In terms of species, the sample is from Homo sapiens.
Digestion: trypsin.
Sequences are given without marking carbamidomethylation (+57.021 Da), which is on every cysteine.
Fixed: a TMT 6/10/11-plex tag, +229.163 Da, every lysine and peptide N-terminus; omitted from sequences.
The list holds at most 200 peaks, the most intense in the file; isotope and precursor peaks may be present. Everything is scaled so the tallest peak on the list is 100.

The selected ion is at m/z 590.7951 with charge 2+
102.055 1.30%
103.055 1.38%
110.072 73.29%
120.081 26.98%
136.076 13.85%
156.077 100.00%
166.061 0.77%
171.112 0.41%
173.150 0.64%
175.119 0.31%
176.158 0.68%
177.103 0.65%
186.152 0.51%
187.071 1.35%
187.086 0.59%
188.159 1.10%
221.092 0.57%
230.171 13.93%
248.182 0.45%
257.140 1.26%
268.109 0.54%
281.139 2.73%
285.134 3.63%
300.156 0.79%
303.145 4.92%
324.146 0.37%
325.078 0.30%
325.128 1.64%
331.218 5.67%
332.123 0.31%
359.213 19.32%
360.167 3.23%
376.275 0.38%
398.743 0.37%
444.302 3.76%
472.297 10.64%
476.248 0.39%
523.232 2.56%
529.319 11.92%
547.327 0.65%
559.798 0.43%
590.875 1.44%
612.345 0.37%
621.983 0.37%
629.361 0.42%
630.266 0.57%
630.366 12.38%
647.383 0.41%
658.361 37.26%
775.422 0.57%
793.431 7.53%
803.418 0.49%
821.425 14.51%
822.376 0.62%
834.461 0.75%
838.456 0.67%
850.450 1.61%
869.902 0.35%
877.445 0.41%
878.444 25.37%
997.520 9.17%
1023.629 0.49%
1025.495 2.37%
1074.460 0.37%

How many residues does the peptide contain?
Number of residues: 8.

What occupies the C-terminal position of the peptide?
Histidine, H.

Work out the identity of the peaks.
156.08,y1 +H
303.15,y2 +F
360.17,y3 +G
523.23,y4 +Y
822.38,y7 +LGE
359.21,b1 +E
472.30,b2 +L
529.32,b3 +G
658.36,b4 +E
821.43,b5 +Y
878.44,b6 +G
285.13,y2-H2O
803.42,b5-H2O
331.22,a1
444.30,a2
630.37,a4
793.43,a5
850.45,a6
171.11,int. LG
187.07,int. GE
221.09,int. YG
300.16,int. LGE
102.06,imm. E
110.07,imm. H
120.08,imm. F
136.08,imm. Y
230.17,cleaved tag

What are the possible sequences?
ELGEYGFH [99%]